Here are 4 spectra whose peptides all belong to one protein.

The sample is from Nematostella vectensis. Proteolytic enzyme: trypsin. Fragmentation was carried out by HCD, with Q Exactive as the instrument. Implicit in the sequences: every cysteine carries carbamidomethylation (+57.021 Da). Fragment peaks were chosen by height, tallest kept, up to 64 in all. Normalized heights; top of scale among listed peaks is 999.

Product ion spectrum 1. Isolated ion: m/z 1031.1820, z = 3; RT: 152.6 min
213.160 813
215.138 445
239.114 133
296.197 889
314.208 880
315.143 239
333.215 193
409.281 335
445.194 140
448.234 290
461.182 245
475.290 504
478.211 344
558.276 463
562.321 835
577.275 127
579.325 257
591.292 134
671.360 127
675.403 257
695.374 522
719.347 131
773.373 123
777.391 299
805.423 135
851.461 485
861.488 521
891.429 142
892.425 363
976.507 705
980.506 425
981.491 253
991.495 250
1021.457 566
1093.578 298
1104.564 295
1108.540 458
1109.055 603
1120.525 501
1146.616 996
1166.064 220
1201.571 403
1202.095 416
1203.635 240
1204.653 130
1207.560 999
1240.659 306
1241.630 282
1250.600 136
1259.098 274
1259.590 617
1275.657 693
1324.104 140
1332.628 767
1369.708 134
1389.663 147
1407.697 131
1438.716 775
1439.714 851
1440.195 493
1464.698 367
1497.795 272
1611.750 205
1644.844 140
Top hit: THLLNPEWLVNYFGSLSVEDSLECLR - 0.99
Peak annotations: {"1207.560": "y10", "1021.457": "y8", "1120.525": "y9", "1201.571": "b21 2+", "1464.698": "y13", "892.425": "y7", "777.391": "y6", "1104.564": "b9", "448.234": "y3", "579.325": "b5", "991.495": "b8", "1203.635": "b10", "1611.750": "y14", "1389.663": "y12-H2O", "445.194": "internal-EDSL", "805.423": "b7", "239.114": "b2", "1407.697": "y12", "577.275": "y4"}
Probable second peptide in the scan: VITIFDADGNGEVDFKEFIEGVSQFSVK (3+), giving b2 213.160, b3 314.208, y3 333.215, y6 695.374, y8 851.461, y9 980.506, y11 1240.659, y13 1497.795

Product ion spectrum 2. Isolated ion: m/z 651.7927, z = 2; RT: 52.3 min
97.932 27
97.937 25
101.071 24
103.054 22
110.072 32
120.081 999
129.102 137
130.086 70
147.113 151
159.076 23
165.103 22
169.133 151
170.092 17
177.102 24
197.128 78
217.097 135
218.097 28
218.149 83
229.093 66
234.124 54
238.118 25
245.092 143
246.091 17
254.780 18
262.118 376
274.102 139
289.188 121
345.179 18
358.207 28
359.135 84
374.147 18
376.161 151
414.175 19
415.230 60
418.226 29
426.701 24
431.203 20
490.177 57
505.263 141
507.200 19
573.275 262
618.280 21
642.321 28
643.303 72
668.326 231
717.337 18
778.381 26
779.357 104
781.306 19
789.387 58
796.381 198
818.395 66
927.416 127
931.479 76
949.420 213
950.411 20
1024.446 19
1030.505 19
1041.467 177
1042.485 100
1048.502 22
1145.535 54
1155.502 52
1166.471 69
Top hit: FNNMQYSEAAK - 0.99
Peak annotations: {"120.081": "Imm-F", "262.118": "b2", "668.326": "y6", "796.381": "y7", "1041.467": "y9", "147.113": "y1", "376.161": "b3", "245.092": "b2-NH3", "505.263": "y5", "129.102": "y1-H2O", "927.416": "y8", "289.188": "y3", "779.357": "y7-NH3", "359.135": "b3-NH3", "218.149": "y2", "130.086": "y1-NH3", "229.093": "internal-NN", "490.177": "b4-NH3", "234.124": "a2", "1155.502": "y10", "418.226": "y4", "218.097": "internal-NM-CO", "778.381": "y7-H2O", "101.071": "Imm-Q", "507.200": "b4", "1024.446": "y9-NH3", "781.306": "b6-NH3", "374.147": "internal-NMQ", "246.091": "internal-NM"}

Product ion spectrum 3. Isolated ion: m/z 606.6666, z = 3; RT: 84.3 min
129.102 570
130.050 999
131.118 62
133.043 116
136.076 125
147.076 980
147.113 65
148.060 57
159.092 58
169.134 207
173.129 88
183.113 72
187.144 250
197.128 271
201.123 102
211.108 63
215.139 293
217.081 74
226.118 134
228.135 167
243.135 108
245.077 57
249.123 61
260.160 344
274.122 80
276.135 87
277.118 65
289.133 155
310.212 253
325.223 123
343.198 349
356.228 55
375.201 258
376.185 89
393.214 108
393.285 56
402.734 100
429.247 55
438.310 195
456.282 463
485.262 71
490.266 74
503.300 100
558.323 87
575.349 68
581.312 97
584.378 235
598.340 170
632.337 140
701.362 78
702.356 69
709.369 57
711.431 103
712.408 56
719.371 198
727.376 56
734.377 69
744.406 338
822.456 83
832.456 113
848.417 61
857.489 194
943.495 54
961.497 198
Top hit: LNKFESLELCKPVLQ - 0.99
Peak annotations: {"130.050": "y1-NH3", "147.076": "y1", "456.282": "y4", "260.160": "y2", "744.406": "y6", "197.128": "internal-PV", "310.212": "internal-PVL", "584.378": "y5", "169.134": "internal-PV-CO", "719.371": "b6", "961.497": "b8", "438.310": "internal-KPVL", "857.489": "y7", "228.135": "b2", "289.133": "internal-CK", "632.337": "b5", "325.223": "internal-KPV", "133.043": "Imm-C(cam)", "832.456": "b7", "243.135": "y2-NH3", "201.123": "internal-SL", "503.300": "b4", "173.129": "internal-SL-CO", "274.122": "internal-LC", "701.362": "b6-H2O", "217.081": "internal-ES", "183.113": "internal-SL-H2O", "485.262": "y8-NH3 2+", "277.118": "internal-FE", "211.108": "b2-NH3", "249.123": "internal-FE-CO", "727.376": "y6-NH3", "429.247": "y7 2+", "356.228": "b3", "943.495": "b8-H2O"}

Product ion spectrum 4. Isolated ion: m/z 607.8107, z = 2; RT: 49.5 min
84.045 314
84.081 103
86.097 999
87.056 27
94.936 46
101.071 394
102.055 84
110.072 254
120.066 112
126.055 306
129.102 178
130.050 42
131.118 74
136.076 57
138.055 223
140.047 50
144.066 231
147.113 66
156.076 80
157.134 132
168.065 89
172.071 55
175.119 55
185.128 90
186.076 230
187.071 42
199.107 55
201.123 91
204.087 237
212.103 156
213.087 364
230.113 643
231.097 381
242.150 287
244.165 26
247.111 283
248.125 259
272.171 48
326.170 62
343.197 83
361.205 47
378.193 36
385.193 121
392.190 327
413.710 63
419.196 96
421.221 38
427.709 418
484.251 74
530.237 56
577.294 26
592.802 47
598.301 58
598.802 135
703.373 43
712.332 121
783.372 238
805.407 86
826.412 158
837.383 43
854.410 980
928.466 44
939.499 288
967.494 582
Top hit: NNRPTEAALQT - 0.99
Peak annotations: {"86.097": "Imm-L/I", "854.410": "b8", "230.113": "y2-H2O", "967.494": "b9", "427.709": "b8 2+", "101.071": "Imm-Q", "231.097": "y2-NH3", "392.190": "b7 2+", "84.045": "Imm-E-H2O", "939.499": "a9", "242.150": "internal-LQ", "248.125": "y2", "783.372": "b7", "826.412": "a8", "598.802": "precursor-H2O 2+", "157.134": "internal-AL-CO", "385.193": "b3", "712.332": "b6", "120.066": "y1", "419.196": "b8-NH3 2+", "185.128": "internal-AL", "102.055": "y1-H2O", "343.197": "y3-H2O", "484.251": "b9 2+", "199.107": "internal-PT", "361.205": "y3", "837.383": "b8-NH3", "87.056": "a1"}

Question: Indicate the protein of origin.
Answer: Clathrin heavy chain (NEMVEDRAFT_v1g163153, A7RVC0).